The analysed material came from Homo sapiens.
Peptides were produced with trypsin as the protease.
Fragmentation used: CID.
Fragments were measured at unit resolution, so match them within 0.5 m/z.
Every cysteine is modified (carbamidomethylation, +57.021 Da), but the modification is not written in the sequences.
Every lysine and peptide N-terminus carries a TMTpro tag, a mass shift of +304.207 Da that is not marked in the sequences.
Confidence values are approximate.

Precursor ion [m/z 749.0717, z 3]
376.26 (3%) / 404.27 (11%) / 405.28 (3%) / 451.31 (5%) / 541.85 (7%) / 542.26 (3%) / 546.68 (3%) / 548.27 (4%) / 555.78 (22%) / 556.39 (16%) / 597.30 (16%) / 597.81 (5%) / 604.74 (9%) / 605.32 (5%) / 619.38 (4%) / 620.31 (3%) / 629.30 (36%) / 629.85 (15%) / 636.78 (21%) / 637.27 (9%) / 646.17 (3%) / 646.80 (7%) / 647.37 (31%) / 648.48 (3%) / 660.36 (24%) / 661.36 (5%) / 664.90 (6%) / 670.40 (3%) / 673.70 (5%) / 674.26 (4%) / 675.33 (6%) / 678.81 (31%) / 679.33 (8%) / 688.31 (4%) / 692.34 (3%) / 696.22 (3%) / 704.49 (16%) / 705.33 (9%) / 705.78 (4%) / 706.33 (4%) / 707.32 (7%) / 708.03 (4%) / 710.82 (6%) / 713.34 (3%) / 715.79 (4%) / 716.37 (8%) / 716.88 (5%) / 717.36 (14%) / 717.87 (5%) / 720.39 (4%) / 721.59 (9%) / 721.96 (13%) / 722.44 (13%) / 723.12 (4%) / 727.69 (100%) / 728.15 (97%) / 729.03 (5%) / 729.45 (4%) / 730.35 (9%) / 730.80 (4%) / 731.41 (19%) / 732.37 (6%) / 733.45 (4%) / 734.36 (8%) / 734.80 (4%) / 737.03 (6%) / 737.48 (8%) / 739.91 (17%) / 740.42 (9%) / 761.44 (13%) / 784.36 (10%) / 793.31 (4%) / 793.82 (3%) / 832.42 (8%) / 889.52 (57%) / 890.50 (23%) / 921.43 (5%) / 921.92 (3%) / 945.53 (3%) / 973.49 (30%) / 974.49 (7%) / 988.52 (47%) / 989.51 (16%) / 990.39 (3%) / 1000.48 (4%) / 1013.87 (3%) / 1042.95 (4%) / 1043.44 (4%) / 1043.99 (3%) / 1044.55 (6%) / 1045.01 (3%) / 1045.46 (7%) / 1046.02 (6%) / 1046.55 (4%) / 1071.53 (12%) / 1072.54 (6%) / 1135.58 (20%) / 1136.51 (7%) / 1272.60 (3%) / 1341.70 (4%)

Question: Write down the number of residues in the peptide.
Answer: The peptide has 19 residues.

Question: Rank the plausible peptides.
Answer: VSGVTPQHM(ox)VGATPFAVAR
Reliability: firm

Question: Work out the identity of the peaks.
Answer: [(376.26, "a1"), (404.27, "b1"), (405.28, "b1 isotope"), (548.27, "b3"), (555.78, "b8++"), (629.30, "b9++"), (636.78, "y12++"), (647.37, "b4"), (648.48, "b4 isotope"), (660.36, "y6"), (661.36, "y6 isotope"), (678.81, "b10++"), (707.32, "b11++"), (730.35, "b5-H2O"), (740.42, "y14-H2O++"), (761.44, "y7"), (784.36, "b13-H2O++"), (832.42, "y8"), (889.52, "y9"), (890.50, "y9 isotope"), (921.43, "y18++"), (973.49, "b7"), (974.49, "b7 isotope"), (988.52, "y10"), (989.51, "y10 isotope"), (1000.48, "b17++"), (1135.58, "y11"), (1136.51, "y11 isotope"), (1272.60, "y12")]

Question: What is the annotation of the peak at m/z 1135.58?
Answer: The peak at m/z 1135.58 comes from y11, that is, the last 11 residues (MVGATPFAVAR), charge 1+.